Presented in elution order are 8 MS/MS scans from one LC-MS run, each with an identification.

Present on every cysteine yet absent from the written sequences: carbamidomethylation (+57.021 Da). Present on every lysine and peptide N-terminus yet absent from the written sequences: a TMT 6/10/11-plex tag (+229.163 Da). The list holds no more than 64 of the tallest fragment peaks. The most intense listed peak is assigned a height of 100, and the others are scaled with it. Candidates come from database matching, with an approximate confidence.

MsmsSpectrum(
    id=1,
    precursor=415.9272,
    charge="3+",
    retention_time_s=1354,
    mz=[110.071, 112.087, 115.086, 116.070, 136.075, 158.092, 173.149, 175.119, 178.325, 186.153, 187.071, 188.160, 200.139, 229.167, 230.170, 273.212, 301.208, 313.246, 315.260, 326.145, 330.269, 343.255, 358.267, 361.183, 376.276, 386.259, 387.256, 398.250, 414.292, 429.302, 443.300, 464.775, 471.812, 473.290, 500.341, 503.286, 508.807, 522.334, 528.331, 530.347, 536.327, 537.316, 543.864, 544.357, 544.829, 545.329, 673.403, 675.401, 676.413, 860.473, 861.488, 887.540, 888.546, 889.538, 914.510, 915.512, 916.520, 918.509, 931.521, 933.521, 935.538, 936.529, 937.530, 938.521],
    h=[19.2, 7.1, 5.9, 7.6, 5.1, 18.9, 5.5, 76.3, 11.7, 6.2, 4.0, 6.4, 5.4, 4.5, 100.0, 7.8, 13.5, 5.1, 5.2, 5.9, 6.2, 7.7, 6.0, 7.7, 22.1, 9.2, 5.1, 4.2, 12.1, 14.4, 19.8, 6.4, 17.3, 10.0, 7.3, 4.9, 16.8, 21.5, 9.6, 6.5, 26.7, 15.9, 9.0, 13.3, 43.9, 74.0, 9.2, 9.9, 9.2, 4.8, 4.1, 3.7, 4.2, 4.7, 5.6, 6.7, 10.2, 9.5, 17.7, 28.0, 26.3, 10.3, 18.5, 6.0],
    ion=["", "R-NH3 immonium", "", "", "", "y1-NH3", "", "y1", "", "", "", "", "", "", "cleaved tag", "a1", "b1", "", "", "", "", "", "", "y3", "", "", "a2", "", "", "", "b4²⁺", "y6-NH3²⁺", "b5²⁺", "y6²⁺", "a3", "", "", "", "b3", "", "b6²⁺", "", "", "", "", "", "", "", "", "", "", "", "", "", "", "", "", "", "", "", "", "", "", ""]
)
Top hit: ANIKGER (confidence 85%)
Modifications: only the fixed ones; Bond coverage: 5 of 6; From protein: Ubiquitin carboxyl-terminal hydrolase 16 (USP16, Q9Y5T5); Stretches of unproven order: N2-I3

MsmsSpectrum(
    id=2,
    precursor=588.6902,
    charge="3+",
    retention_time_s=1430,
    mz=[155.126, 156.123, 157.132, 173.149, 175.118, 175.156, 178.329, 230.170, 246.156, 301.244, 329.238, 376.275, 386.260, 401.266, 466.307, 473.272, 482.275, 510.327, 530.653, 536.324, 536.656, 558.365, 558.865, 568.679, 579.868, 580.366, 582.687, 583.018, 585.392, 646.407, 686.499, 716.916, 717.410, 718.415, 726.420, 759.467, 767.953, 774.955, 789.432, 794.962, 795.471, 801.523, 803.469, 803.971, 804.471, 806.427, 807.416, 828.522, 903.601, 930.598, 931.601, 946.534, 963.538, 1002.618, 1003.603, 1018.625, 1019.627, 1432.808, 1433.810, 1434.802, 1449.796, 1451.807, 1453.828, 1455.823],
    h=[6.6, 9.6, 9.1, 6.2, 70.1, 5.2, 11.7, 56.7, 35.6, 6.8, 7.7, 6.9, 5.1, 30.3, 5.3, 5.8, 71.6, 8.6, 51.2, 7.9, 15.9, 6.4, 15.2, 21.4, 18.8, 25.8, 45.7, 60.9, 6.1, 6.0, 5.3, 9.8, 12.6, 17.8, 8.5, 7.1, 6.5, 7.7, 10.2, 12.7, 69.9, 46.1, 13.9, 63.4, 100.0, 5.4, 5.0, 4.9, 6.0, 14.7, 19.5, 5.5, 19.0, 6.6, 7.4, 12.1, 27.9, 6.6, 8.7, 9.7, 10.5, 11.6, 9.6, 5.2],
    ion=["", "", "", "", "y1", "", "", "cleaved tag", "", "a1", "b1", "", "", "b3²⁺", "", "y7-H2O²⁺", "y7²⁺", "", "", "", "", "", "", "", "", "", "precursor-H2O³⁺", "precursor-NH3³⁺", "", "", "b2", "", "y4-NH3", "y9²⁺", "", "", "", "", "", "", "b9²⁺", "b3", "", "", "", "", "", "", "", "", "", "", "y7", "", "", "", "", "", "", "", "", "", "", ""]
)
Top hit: VKDASAKSDR (confidence 90%)
Modifications: only the fixed ones; Bond coverage: 4 of 9; From protein: Sorting nexin-6 (SNX6, Q9UNH7); Stretches of unproven order: A4-D9

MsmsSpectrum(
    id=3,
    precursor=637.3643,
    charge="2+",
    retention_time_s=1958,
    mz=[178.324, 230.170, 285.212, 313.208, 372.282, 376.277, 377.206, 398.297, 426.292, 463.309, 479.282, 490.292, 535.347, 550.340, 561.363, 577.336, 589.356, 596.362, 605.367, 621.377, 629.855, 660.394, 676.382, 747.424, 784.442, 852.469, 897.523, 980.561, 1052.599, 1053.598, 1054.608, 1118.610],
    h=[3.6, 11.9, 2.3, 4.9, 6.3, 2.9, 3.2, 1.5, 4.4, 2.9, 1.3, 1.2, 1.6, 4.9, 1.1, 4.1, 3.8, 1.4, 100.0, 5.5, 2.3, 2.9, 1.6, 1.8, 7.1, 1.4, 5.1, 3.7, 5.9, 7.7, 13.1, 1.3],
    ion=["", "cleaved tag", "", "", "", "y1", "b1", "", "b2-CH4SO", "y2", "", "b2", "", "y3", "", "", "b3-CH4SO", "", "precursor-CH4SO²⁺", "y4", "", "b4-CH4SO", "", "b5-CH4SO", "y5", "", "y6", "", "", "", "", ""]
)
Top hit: M(+15.99)IYASSK (confidence 90%)
Modifications: oxidation on M1; Bond coverage: 6 of 6; Stretches of unproven order: none

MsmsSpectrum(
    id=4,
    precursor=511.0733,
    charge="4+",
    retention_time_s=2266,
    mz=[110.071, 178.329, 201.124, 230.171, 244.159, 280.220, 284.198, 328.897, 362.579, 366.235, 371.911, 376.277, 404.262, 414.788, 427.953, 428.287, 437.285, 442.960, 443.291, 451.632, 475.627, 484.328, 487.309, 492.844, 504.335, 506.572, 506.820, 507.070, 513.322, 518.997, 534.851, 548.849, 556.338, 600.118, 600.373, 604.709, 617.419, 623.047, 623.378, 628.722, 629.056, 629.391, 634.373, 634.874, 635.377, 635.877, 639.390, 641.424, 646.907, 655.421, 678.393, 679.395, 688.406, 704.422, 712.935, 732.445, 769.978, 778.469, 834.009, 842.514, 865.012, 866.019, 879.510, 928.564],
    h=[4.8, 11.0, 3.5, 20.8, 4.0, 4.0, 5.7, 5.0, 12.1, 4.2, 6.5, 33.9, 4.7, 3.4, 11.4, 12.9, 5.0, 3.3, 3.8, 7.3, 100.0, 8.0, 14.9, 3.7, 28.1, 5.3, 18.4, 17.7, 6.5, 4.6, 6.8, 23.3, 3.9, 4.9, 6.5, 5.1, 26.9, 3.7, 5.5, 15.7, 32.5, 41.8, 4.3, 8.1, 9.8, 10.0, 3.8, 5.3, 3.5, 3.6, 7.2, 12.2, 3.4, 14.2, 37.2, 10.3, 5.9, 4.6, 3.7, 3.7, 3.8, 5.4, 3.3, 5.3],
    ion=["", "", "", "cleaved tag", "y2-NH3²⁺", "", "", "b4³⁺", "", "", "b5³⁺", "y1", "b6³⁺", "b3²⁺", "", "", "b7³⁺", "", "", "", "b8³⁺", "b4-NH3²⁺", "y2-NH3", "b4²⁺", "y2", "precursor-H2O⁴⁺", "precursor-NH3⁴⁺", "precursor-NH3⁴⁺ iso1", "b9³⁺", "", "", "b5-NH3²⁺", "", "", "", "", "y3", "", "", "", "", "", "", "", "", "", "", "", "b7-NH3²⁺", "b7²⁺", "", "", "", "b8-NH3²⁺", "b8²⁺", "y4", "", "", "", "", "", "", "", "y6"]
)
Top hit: KQIREPVDLQK (confidence 99%)
Modifications: only the fixed ones; Bond coverage: 8 of 10; From protein: Zinc finger protein 148 (ZNF148, Q9UQR1); Stretches of unproven order: K1-I3

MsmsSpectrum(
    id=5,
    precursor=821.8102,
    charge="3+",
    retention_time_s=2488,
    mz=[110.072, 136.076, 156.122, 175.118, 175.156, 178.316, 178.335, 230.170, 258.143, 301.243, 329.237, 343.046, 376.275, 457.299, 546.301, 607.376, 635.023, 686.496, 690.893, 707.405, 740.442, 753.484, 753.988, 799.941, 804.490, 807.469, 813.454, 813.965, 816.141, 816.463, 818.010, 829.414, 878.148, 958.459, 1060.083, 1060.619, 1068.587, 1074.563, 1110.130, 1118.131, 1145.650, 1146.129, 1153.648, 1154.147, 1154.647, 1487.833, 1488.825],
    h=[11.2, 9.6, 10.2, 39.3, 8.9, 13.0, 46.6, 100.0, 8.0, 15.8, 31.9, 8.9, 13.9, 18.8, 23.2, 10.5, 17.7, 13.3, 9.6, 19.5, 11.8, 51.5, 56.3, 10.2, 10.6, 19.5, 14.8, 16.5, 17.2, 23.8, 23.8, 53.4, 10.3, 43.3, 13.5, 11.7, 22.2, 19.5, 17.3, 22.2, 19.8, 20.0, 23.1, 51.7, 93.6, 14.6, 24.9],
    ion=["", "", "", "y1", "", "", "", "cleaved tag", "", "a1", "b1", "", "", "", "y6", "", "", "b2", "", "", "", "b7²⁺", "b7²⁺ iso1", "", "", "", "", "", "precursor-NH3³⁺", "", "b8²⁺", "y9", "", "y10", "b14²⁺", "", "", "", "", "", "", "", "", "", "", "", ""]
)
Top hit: VKVTFKDEPGEGSGVAR (confidence 90%)
Modifications: only the fixed ones; Bond coverage: 7 of 16; From protein: E3 ubiquitin-protein ligase UBR5 (UBR5, O95071); Stretches of unproven order: V3-D7, P9-E11, G12-G14, V15-A16

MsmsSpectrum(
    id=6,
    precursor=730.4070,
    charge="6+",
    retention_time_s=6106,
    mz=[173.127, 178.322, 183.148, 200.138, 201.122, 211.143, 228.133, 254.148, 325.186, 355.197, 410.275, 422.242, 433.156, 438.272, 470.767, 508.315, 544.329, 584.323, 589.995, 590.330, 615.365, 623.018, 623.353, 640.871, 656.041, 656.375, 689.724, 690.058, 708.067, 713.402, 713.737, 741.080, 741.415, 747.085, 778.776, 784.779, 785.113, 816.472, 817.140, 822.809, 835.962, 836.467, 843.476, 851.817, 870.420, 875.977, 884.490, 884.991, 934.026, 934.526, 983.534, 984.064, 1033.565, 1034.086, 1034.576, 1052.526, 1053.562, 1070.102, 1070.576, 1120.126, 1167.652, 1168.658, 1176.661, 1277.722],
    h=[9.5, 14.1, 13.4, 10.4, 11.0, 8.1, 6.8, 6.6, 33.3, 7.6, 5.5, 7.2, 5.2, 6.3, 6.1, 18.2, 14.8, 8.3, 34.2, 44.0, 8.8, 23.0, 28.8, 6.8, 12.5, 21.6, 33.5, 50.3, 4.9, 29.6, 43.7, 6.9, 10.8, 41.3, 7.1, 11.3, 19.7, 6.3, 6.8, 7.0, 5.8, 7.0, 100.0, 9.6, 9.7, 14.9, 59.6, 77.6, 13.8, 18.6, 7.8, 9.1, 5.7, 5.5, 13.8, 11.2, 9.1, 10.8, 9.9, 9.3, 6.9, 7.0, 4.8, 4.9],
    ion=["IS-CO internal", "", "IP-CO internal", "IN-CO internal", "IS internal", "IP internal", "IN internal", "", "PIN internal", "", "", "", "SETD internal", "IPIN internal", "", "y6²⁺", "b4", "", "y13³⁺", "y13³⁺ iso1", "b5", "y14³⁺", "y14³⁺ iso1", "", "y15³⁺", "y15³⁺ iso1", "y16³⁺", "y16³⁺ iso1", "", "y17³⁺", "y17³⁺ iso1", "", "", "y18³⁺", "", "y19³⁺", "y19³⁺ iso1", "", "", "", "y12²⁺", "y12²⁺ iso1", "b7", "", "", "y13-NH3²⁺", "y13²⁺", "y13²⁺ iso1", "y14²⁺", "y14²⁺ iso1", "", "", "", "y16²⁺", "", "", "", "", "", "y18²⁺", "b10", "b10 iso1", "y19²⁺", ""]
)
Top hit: VGSAADIPINISETDLSLLTATVVPPSGREEPCLLKR (confidence 90%)
Modifications: only the fixed ones; Bond coverage: 13 of 36; From protein: Filamin-A (FLNA, P21333); Stretches of unproven order: V1-A4, D6-I7, P8-N10, I11-L18, P26-E31, P32-R37

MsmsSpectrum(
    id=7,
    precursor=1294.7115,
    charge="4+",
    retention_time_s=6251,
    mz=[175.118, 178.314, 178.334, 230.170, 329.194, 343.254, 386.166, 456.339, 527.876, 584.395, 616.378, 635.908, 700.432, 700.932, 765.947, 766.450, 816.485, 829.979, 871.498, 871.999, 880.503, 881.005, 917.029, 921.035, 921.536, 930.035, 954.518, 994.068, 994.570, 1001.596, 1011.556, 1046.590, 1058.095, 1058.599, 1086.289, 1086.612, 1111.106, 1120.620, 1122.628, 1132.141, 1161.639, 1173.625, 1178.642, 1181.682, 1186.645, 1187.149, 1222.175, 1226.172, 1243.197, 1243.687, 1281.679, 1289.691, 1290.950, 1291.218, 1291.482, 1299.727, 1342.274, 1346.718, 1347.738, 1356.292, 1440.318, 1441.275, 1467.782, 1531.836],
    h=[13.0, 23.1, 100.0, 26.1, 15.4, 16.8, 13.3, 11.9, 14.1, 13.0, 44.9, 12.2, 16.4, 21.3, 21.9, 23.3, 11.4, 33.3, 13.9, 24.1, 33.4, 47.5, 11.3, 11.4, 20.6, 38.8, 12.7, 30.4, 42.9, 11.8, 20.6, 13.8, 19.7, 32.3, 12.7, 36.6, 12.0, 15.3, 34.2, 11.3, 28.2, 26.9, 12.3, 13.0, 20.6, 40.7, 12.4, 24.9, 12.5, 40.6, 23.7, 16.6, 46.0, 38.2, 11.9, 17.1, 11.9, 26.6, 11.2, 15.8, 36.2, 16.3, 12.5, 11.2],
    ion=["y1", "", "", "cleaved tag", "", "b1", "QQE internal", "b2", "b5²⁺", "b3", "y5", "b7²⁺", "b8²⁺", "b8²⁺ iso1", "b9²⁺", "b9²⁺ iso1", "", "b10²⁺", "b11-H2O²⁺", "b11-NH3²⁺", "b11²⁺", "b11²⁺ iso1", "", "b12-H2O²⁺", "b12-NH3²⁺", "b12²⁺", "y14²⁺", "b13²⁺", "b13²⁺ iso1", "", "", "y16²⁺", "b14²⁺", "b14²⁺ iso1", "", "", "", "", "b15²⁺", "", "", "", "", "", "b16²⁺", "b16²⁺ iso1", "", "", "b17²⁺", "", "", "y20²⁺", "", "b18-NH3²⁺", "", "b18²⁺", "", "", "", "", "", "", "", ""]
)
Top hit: LLQLKSEEMQTVQQEQLLQETQALQQSFLSEKDSLLQR (confidence 99%)
Modifications: only the fixed ones; Bond coverage: 20 of 37; From protein: Plectin (PLEC, Q15149); Stretches of unproven order: L4-K5, S6-E7, Q19-Q22, A23-L24, Q25-D33, S34-Q37

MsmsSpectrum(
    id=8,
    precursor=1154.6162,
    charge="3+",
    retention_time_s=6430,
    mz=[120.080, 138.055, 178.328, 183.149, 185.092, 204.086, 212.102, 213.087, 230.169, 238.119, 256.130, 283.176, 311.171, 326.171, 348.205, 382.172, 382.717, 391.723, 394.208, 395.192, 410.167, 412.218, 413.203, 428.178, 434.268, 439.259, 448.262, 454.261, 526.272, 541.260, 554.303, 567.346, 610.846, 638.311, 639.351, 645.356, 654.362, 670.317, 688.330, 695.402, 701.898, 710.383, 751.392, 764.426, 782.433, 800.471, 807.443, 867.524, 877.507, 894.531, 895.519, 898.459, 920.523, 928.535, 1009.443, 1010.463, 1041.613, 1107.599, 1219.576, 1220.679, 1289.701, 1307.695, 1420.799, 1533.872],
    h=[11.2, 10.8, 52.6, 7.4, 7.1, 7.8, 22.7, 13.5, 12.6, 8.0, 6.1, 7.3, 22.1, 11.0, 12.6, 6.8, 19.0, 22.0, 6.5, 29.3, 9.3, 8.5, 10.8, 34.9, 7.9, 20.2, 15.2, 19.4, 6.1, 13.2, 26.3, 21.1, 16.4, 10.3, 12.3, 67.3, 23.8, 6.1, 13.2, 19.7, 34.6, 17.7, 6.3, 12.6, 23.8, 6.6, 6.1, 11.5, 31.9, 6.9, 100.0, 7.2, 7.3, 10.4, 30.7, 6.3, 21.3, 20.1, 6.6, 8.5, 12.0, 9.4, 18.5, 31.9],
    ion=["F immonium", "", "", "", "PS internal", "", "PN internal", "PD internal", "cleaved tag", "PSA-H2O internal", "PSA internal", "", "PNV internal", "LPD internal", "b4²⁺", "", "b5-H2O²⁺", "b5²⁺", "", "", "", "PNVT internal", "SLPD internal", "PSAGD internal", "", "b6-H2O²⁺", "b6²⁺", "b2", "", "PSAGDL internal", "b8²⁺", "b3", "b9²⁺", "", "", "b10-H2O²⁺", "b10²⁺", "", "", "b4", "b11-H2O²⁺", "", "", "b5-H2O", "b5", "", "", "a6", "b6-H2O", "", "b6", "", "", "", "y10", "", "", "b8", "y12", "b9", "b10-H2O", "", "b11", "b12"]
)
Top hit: SHIQSLPDLSLLPNVTGGLAPLPSAGDLFSTD (confidence 90%)
Modifications: only the fixed ones; Bond coverage: 12 of 31; From protein: Regulation of nuclear pre-mRNA domain-containing protein 1B (RPRD1B, Q9NQG5); Stretches of unproven order: S1-H2, P7-D8, P13-A20, P21-L22, P23-D32

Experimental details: The sample was sourced from Homo sapiens. The sample: material: cultured cells. Proteins were cut into peptides with trypsin. Spectra were acquired by HCD fragmentation; the instrument was Orbitrap Fusion Lumos.